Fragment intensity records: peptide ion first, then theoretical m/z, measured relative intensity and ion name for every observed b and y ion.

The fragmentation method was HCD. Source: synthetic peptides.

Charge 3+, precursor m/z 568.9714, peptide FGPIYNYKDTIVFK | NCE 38
[
[1403.76,2] "y11+"
[1290.67,10] "y10+"
[1127.61,11] "y9+"
[1013.57,12] "y8+"
[850.50,15] "y7+"
[779.42,6] "y13++"
[750.91,4] "y12++"
[722.41,22] "y6+"
[702.38,12] "y11++"
[645.84,25] "y10++"
[607.38,13] "y5+"
[564.31,11] "y9++"
[507.29,5] "y8++"
[506.33,6] "y4+"
[425.76,4] "y7++"
[393.25,29] "y3+"
[302.15,4] "b3+"
[294.18,100] "y2+"
[205.10,33] "b2+"
[197.13,1] "y3++"
[147.11,61] "y1+"
]

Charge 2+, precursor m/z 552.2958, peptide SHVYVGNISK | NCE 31
[
[879.49,40] "y8+"
[870.45,4] "b8+"
[780.43,42] "y7+"
[757.36,10] "b7+"
[643.32,2] "b6+"
[617.36,12] "y6+"
[586.30,5] "b5+"
[518.29,14] "y5+"
[508.78,13] "y9++"
[487.23,8] "b4+"
[461.27,2] "y4+"
[347.23,4] "y3+"
[324.17,39] "b3+"
[234.14,15] "y2+"
[225.10,100] "b2+"
[147.11,6] "y1+"
]

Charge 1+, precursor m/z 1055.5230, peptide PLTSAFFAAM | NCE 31
[
[764.40,24] "b7+"
[617.33,70] "b6+"
[470.26,82] "b5+"
[399.22,34] "b4+"
[312.19,100] "b3+"
[211.14,53] "b2+"
]